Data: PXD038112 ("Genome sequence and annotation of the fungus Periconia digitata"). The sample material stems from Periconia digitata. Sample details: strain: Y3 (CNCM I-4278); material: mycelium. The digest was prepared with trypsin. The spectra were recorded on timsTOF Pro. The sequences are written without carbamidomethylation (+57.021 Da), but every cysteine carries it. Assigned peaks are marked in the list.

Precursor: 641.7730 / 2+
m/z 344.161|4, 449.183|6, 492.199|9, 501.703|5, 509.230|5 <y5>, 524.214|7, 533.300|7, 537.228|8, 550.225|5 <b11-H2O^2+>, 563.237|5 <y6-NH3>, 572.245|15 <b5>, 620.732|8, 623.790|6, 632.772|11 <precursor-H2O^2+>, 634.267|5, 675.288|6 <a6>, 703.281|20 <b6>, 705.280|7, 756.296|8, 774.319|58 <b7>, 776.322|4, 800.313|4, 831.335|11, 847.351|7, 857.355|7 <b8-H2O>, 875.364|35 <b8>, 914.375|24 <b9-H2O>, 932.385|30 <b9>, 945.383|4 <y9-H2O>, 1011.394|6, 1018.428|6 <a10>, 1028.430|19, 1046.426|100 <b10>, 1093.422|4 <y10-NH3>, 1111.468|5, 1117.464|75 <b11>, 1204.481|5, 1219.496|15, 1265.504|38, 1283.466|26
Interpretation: TAFHDMATGNAF
Estimated probability: 0.99
Chemical formula: C56H79N15O18S
Theoretical neutral mass: 1281.5448 Da
Precursor mass error: -10.4 ppm
Matched intensity: 65%
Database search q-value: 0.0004
From protein: Uncharacterized protein (PDIGIT_LOCUS7240, A0A9W4UDH1)
Position in protein: 71-82
Species: Periconia digitata
Measured neutral mass: 1281.531 Da
Residues the ladder does not order: T1-D5